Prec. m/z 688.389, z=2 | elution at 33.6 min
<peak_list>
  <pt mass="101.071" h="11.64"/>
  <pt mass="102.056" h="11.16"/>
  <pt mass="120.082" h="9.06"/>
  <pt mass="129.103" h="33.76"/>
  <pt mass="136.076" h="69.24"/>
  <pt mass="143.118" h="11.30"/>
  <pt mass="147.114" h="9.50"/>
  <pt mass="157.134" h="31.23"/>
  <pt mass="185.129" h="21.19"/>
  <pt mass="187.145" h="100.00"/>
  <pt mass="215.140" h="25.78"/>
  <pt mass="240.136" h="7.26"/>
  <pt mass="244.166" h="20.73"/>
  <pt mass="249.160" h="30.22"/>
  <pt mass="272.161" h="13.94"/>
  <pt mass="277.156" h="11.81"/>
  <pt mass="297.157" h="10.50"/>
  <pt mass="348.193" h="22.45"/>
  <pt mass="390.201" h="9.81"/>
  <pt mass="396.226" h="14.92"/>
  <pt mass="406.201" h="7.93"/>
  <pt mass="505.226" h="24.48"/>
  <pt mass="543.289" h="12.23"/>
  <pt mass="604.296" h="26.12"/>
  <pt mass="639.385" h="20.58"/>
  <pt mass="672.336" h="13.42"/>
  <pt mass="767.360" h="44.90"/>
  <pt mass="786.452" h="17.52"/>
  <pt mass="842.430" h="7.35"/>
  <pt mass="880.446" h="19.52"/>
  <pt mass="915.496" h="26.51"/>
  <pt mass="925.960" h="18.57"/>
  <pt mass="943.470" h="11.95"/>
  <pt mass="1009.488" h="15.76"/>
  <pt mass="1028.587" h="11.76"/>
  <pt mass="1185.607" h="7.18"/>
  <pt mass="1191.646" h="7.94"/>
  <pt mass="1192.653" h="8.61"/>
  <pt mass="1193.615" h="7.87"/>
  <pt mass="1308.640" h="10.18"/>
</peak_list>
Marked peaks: [(101.071, "imm(Q)"), (102.056, "imm(E)"), (120.082, "imm(F)"), (129.103, "y_1-18"), (136.076, "imm(Y)"), (147.114, "y_1"), (157.134, "a_2"), (185.129, "b_2"), (244.166, "y_2"), (297.157, "internal PQA"), (348.193, "b_3"), (390.201, "internal IEF"), (396.226, "internal PQAV"), (406.201, "internal YIE"), (639.385, "y_6"), (786.452, "y_7"), (915.496, "y_8"), (1028.587, "y_9"), (1191.646, "y_10"), (1192.653, "y_10 M+1")]
First choice: AIYIEFPQAVPK (very high)
Chemical formula: C67H102N14O17
Calculated mass: 1374.7547 Da
Share of listed intensity explained: 47%
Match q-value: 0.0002

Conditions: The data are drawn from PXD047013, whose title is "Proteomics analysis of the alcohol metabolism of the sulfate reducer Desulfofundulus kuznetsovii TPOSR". Sample from Desulfofundulus sp. TPOSR. The digest was prepared with trypsin. The instrument was Orbitrap Exploris 480, and the fragmentation method was HCD.